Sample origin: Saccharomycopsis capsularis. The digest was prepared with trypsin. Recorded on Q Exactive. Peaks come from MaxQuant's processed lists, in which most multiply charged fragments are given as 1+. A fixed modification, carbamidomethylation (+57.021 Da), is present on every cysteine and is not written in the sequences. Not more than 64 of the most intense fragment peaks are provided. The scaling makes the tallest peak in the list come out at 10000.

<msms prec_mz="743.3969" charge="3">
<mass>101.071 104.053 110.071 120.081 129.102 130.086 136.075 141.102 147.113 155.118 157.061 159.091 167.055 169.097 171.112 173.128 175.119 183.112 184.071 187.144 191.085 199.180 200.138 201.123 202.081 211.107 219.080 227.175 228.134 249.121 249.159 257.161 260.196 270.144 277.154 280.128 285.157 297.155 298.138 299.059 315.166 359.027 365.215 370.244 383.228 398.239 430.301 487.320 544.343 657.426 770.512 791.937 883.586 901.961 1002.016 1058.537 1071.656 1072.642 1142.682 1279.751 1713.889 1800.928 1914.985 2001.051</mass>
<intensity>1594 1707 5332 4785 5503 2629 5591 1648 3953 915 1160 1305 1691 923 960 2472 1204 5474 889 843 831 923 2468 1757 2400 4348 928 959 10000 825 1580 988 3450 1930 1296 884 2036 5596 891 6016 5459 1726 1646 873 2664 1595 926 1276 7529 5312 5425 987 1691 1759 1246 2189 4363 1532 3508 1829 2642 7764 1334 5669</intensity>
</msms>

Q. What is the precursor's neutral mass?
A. Mass (neutral) 2227.169 Da, computed as (m/z − 1.00728) × 3.

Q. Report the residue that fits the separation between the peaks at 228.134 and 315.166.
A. A difference of 87.032 is observed; it matches serine (S), residue mass 87.032.

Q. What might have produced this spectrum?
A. INSLSM[+15.9949]EASHAGMIILGGGLIK
Posterior probability: 0.99

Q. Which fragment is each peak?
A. 104.053 [imm(M)], 110.071 [imm(H)], 129.102 [y1-H2O], 130.086 [y1-NH3], 147.113 [y1], 171.112 [internal LG], 173.128 [internal SL-CO], 183.112 [internal SL-H2O], 184.071 [internal NS-H2O], 187.144 [y3 2+], 199.180 [internal II-CO], 200.138 [a2], 201.123 [internal SL], 202.081 [internal NS], 211.107 [b2-NH3], 227.175 [internal II], 228.134 [b2], 260.196 [y2], 285.157 [internal LGGG], 297.155 [b3-H2O], 298.138 [b3-NH3], 315.166 [b3], 430.301 [y4], 487.320 [y5], 544.343 [y6], 657.426 [y7], 770.512 [y8], 883.586 [y9], 1071.656 [y11], 1142.682 [y12], 1279.751 [y13], 1713.889 [y17], 1800.928 [y18], 2001.051 [y20]

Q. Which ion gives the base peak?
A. At m/z 228.134: b2, corresponding to the first 2 residues (IN), charge 1+.